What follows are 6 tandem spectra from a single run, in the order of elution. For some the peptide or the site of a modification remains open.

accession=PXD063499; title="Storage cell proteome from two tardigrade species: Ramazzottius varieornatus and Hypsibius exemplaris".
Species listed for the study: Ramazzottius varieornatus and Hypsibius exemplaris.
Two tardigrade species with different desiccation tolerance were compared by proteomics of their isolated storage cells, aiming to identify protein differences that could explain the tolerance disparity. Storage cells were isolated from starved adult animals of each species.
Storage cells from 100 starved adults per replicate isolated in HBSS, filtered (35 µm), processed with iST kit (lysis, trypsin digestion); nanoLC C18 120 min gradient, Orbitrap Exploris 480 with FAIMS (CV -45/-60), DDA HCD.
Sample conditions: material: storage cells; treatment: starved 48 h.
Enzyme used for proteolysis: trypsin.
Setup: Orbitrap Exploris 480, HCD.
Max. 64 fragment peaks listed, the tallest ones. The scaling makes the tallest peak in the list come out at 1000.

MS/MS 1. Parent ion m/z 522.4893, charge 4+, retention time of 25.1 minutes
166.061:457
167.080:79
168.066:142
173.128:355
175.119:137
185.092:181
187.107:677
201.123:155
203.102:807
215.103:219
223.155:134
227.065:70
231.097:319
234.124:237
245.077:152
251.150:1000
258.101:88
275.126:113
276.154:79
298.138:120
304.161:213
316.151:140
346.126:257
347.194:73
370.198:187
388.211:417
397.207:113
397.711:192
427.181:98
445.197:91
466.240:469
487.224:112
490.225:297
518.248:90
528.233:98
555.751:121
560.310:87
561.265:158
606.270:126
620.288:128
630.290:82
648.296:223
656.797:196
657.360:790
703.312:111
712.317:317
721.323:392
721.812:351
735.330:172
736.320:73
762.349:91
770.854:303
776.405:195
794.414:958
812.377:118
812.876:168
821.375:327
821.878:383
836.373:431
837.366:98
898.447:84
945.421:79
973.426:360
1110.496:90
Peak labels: 175.119 (y(1)), 304.161 (y(2)), 490.225 (y(4)), 561.265 (y(5)), 648.296 (y(6)), 735.330 (y(7)), 836.373 (y(8)), 973.426 (y(9)), 487.224 (y(9)^2+), 1110.496 (y(10)), 555.751 (y(10)^2+), 606.270 (y(11)^2+), 656.797 (y(12)^2+), 721.323 (y(13)^2+), 770.854 (y(14)^2+), 821.375 (y(15)^2+), 231.097 (b(2)), 346.126 (b(3)), 445.197 (b(4)), 630.290 (y(6)-18), 712.317 (y(13)-18^2+), 762.349 (y(14)-17^2+), 812.377 (y(15)-18^2+), 812.876 (y(15)-17^2+), 427.181 (b(4)-18), 528.233 (b(5)-18), 203.102 (a(2)), 298.138 (int(DVT-18)), 316.151 (int(DVT)), 821.878 (y(15)^2+ isotope)
Proposed peptide: TEDVTVETTHHTSSAGEER via the M+1 peak - 99%
Order taken from the database: T1-E2, G16-E17

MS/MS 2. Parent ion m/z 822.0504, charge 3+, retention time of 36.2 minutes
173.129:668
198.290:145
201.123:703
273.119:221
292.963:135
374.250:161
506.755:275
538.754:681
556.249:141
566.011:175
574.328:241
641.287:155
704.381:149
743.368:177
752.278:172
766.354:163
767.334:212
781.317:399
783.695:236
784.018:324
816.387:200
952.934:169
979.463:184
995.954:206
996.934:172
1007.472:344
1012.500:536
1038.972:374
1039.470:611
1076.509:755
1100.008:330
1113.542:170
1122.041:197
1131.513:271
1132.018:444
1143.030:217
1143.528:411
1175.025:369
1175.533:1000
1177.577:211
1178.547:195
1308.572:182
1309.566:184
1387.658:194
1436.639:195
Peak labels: 374.250 (y(3)), 574.328 (y(5)), 979.463 (y(8)), 1076.509 (y(9)), 538.754 (y(9)^2+), 1308.572 (y(11)), 1436.639 (y(12)), 1038.972 (y(18)^2+), 1131.513 (y(20)^2+), 1175.025 (y(21)^2+), 201.123 (b(2)), 1012.500 (y(9)-64), 506.755 (y(9)-64^2+), 1143.030 (y(21)-64^2+), 173.129 (a(2)), 273.119 (int(SGQ)), 1039.470 (y(18)^2+ isotope), 1132.018 (y(20)^2+ isotope), 1143.528 (y(21)-64^2+ isotope), 1175.533 (y(21)^2+ isotope), 1309.566 (y(11) isotope)
Proposed peptide: ISGQSSETHVQMTPEM(+15.99)EAEARK via the M+2 peak - 90%
Order taken from the database: G3-Q4, S5-V10, M12-T13, E15-E17, A18-E19, A20-K22

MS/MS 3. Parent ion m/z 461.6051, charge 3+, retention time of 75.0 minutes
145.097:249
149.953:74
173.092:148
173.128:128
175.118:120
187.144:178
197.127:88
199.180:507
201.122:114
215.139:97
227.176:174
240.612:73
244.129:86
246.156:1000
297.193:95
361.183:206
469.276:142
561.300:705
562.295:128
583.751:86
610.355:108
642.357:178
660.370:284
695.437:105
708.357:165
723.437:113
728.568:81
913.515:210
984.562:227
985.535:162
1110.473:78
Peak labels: 175.118 (y(1)), 246.156 (y(2)), 361.183 (y(3)), 561.300 (y(5)), 660.370 (y(6)), 913.515 (y(9)), 984.562 (y(10)), 227.176 (b(2)), 610.355 (b(7)), 723.437 (b(8)), 642.357 (y(6)-18), 199.180 (a(2)), 145.097 (int(TA-28)), 173.092 (int(TA)), 173.128 (int(VT-28)), 187.144 (int(IT-28)), 197.127 (int(T(-18.01)I)), 201.122 (int(VT)), 215.139 (int(IT)), 244.129 (int(TAA))
Proposed peptide: LITAAGT(-18.01)IVTVDAR - 75% or LIT(-18.01)AAGTIVTVDAR - 5%
The peaks do not settle the modification site.

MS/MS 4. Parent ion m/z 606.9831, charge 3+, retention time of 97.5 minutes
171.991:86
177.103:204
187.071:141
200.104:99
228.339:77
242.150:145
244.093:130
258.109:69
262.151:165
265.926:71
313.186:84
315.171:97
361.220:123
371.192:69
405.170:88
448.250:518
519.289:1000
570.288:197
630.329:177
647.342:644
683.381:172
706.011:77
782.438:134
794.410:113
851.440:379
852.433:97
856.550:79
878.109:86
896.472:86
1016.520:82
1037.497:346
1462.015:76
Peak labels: 262.151 (y(2)), 361.220 (y(3)), 448.250 (y(4)), 519.289 (y(5)), 647.342 (y(6)), 794.410 (y(7)), 851.440 (y(8)), 1037.497 (y(10)), 242.150 (b(3)), 313.186 (b(4)), 570.288 (b(6)), 683.381 (b(7)), 782.438 (b(8)), 630.329 (y(6)-17), 315.171 (y(6)-18^2+), 187.071 (int(GE)), 200.104 (int(AQ)), 244.093 (int(GEG)), 258.109 (int(QE)), 371.192 (int(QEL))
Proposed peptide: AGLAQELVGEGFQASVSR - 99%
Order taken from the database: A1-L3, Q5-E6, G9-E10, S17-R18

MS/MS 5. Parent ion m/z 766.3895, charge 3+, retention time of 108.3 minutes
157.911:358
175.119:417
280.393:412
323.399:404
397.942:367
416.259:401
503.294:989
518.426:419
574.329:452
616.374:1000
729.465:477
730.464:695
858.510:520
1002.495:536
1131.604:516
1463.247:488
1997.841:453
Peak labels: 175.119 (y(1)), 416.259 (y(3)), 503.294 (y(4)), 616.374 (y(5)), 729.465 (y(6)), 858.510 (y(7)), 1131.604 (y(10)), 574.329 (b(5)), 1002.495 (b(10)), 730.464 (y(6) isotope)
Proposed peptide: LPTYVADNAGYDSAELISQLR via the M+1 peak - 90%
Order taken from the database: L1-V5, A6-G10, D12-A14, Q19-L20

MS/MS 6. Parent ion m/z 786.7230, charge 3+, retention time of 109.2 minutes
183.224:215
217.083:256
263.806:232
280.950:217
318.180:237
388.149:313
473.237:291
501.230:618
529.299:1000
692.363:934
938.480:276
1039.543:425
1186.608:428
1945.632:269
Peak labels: 529.299 (y(5)), 692.363 (y(6)), 938.480 (y(8)), 1039.543 (y(9)), 1186.608 (y(10)), 217.083 (b(2)), 388.149 (b(4)), 501.230 (b(5)), 473.237 (a(5))
Proposed peptide: SEGNIPASSETVFTFVYPGVEK - 90%
Order taken from the database: S1-E2, G3-N4, P6-V12, F15-V16, P18-K22